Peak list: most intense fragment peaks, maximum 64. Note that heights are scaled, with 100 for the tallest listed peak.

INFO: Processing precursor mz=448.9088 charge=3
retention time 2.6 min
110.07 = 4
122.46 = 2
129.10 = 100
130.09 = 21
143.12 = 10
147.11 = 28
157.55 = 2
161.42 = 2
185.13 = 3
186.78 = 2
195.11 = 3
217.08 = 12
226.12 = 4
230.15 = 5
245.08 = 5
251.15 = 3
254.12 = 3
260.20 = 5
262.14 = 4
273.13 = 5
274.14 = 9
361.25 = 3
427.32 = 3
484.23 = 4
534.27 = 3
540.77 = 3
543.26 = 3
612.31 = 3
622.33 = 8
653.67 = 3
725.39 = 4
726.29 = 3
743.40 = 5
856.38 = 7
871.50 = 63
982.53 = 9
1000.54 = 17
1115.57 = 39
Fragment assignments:
- y1 +K, 147.11
- y2 +L, 260.20
- y3 +T, 361.25
- y7, 871.50
- y8 +E, 1000.54
- y9 +D, 1115.57
- y10 2+ +K, 622.33
- b2 +TK, 230.15
- b9 2+, 543.26
- y1-H2O, 129.10
- y1-NH3, 130.09
- y8-H2O, 982.53
- b8-NH3 2+, 484.23
- int(DE-CO), 217.08
- int(PQ), 226.12
- int(DE), 245.08
- int(PQRET), 612.31
- int(PQRETL), 725.39
Candidate: TKDEPQRETLK
P(correct): 99%
Alternative assignments: none
Modified residues: none
Molecular formula: C56H97N17O21
Monoisotopic mass: 1343.7045 Da
Precursor error: +0.1 ppm
Share of listed intensity explained: 81%
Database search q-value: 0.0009
Order not fixed by the main ion series: P5-E8

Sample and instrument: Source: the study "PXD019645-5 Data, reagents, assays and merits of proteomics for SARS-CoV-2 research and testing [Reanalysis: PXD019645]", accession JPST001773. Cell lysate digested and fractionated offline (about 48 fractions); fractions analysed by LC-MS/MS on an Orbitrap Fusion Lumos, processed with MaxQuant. Proteolysis: trypsin. Instrument used: Orbitrap Fusion Lumos.